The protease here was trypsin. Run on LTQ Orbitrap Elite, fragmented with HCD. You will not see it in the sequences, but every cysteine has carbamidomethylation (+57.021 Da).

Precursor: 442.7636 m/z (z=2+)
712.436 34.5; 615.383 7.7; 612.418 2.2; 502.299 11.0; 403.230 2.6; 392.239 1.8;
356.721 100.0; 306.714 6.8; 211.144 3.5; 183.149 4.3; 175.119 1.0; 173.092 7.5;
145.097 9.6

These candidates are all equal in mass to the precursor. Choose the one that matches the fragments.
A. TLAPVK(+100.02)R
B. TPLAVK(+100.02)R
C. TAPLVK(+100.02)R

Pick C, TAPLVK(+100.02)R. Matched ions (b and y): 4 for A, 4 for B and 8 for C.

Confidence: fairly confident, 90%
Labelled peaks:
175.119: y1+
403.230: y2+
502.299: y3+
615.383: y4+
712.436: y5+
356.721: y5++
392.239: y6++
173.092: b2+
145.097: a2+
183.149: internal-PL-CO
211.144: internal-PL